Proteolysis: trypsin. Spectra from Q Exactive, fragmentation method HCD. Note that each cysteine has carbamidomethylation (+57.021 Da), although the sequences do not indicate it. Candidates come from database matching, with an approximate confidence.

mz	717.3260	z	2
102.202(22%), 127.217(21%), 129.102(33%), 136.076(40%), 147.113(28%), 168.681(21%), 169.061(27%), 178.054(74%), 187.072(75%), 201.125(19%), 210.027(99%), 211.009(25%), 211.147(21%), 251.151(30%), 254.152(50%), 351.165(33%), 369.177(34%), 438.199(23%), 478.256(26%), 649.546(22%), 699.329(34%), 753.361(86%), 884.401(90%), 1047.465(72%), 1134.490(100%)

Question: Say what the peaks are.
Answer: 147.113 [y1 +K] | 753.361 [y7] | 884.401 [y8 +M] | 1047.465 [y9 +Y] | 1134.490 [y10 +S] | 187.072 [b2 +EG] | 129.102 [y1-18] | 169.061 [b2-18] | 369.177 [b4-18] | 201.125 [int(IS)] | 136.076 [immonium Y]

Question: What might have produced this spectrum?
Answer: EGISYMTSSTETK (prob. 99%)